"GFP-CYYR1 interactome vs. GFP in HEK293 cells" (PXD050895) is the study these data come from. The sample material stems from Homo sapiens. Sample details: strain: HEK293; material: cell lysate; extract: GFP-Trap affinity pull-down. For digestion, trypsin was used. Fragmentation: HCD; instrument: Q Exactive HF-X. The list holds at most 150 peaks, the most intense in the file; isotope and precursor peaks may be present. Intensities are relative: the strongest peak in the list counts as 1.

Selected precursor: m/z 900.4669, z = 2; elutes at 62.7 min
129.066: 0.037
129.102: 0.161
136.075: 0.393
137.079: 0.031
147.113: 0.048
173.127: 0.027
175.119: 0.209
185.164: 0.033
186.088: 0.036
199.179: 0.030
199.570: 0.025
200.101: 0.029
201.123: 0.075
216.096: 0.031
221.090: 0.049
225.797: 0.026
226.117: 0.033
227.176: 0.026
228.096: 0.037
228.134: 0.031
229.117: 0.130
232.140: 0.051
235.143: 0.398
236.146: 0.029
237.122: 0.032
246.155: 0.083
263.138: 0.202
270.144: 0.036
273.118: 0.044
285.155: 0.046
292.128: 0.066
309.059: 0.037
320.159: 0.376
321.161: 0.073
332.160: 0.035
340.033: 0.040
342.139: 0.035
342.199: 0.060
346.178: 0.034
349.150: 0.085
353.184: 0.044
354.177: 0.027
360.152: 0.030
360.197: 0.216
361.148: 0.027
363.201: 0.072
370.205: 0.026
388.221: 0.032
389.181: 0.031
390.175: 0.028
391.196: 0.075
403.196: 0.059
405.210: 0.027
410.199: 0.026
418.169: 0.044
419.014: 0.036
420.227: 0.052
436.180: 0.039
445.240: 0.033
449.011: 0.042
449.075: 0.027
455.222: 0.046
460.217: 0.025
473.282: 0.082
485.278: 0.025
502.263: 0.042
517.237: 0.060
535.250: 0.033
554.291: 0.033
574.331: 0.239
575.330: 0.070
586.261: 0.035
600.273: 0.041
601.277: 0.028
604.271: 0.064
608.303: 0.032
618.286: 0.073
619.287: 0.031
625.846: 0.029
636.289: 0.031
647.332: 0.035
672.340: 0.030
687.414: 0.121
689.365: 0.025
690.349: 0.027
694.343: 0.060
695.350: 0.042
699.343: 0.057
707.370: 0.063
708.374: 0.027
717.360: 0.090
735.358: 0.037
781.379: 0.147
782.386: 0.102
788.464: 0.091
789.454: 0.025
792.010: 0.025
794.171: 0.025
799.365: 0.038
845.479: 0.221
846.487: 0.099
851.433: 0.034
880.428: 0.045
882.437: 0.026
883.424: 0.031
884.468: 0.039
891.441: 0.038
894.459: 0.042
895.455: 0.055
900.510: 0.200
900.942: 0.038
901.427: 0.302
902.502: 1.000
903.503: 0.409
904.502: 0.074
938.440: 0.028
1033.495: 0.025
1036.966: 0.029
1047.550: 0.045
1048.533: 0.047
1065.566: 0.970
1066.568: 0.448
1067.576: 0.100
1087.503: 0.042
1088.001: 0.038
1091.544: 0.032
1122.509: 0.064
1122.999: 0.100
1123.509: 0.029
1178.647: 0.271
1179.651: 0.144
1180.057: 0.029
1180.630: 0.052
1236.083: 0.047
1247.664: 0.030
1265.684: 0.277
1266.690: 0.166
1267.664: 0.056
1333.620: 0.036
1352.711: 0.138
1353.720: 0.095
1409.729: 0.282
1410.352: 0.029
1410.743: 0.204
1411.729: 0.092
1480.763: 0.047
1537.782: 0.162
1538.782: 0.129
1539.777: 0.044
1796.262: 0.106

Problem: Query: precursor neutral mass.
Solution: (m/z − 1.00728) × 2 = 1798.919 Da.

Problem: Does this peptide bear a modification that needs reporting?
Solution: No.

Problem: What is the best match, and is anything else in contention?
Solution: VYGAGSSLYGGTITINAR 0.99

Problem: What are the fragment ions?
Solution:
mz,ion
129.066,internal GA
136.075,immonium Y
137.079,immonium Y iso1
173.127,internal SL-CO
175.119,y1
186.088,internal NA
201.123,internal SL
216.096,internal AGS
221.090,internal YG
228.134,internal IN
235.143,a2
236.146,a2 iso1
246.155,y2
263.138,b2
273.118,internal GAGS
292.128,internal YGA
320.159,b3
321.161,b3 iso1
349.150,internal YGAG
360.197,y3
363.201,a4
391.196,b4
473.282,y4
517.237,b6-H2O
535.250,b6
574.331,y5
575.330,y5 iso1
604.271,b7-H2O
687.414,y6
707.370,a8
708.374,a8 iso1
717.360,b8-H2O
735.358,b8
788.464,y7
845.479,y8
846.487,y8 iso1
880.428,b9-H2O
902.502,y9
903.503,y9 iso1
904.502,y9 iso2
1047.550,y10-H2O
1048.533,y10-NH3
1065.566,y10
1066.568,y10 iso1
1067.576,y10 iso2
1178.647,y11
1179.651,y11 iso1
1247.664,y12-H2O
1265.684,y12
1266.690,y12 iso1
1352.711,y13
1353.720,y13 iso1
1409.729,y14
1410.743,y14 iso1
1480.763,y15
1537.782,y16
1538.782,y16 iso1
1539.777,y16 iso2

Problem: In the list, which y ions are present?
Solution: y1, y2, y3, y4, y5, y6, y7, y8, y9, y10, y11, y12, y13, y14, y15 and y16.

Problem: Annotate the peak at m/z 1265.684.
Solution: The peak at m/z 1265.684 comes from y12, that is, the last 12 residues (SLYGGTITINAR), charge 1+.